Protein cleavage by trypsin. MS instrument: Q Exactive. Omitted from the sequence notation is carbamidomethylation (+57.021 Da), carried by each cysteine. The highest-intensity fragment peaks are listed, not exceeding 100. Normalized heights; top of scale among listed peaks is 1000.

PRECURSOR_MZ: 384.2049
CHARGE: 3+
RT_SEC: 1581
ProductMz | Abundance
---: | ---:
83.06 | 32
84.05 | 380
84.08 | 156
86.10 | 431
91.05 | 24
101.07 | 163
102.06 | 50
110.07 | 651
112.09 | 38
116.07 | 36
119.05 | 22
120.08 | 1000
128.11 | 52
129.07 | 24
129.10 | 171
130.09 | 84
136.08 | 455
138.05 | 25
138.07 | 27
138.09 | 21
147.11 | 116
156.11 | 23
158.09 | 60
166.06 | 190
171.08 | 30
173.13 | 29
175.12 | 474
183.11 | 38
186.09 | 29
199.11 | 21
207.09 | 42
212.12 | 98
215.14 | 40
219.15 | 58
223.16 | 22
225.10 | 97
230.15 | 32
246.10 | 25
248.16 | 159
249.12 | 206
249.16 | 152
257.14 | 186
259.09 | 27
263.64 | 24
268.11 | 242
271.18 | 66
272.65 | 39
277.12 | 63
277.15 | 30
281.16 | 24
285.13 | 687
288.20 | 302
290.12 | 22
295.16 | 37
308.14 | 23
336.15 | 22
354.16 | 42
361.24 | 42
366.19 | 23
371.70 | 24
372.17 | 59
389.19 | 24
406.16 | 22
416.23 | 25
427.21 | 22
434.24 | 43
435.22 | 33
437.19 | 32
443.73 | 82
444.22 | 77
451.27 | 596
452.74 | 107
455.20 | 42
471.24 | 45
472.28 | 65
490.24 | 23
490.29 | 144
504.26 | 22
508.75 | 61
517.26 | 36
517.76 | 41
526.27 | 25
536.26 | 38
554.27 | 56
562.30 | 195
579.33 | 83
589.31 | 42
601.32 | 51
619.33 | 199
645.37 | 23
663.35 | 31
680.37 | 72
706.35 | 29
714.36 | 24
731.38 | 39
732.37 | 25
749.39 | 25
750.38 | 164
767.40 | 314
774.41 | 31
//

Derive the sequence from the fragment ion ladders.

A neutral mass of 1149.593 Da follows from the precursor at m/z 384.2049 with charge 3+.

Starting from water plus a proton (19.018), the y series reads from the C-terminus:
y1 175.12: +156.10 = R
y2 288.20: +113.08 = L/I
y3 451.27: +163.07 = Y
y4 579.33: +128.06 = Q
y5 680.37: +101.04 = T
y6 767.40: +87.03 = S
How far from the last y ion to MH+? 383.20 = a gap (residues unknown)

Together the steps give [383.20 Da]STQYLR, with each open stretch written as its mass. I and L are not distinguished.

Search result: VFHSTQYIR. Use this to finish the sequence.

VFH accounts for the 383.20 gap (calc. 383.196).
The peptide's calculated mass is 1149.593 Da.

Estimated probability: 99%
Fragment ions: 84.05 = imm Q-NH3, 86.10 = imm L/I, 101.07 = imm Q, 110.07 = imm H, 112.09 = imm R-NH3, 120.08 = imm F, 136.08 = imm Y, 158.09 = y1-NH3, 175.12 = y1, 207.09 = int. HS-H2O, 219.15 = a2, 225.10 = int. HS, 249.16 = int. YI-CO, 257.14 = int. FH-CO, 271.18 = y2-NH3, 277.15 = int. YI, 285.13 = int. FH, 288.20 = y2, 354.16 = int. FHS-H2O, 366.19 = b3-H2O, 372.17 = int. FHS, 434.24 = y3-NH3, 443.73 = y7-H2O^2, 444.22 = y7-NH3^2, 451.27 = y3, 452.74 = y7^2, 471.24 = b4, 517.26 = y8-H2O^2, 517.76 = y8-NH3^2, 526.27 = y8^2, 554.27 = b5-H2O, 562.30 = y4-NH3, 579.33 = y4, 663.35 = y5-NH3, 680.37 = y5, 749.39 = y6-H2O, 750.38 = y6-NH3, 767.40 = y6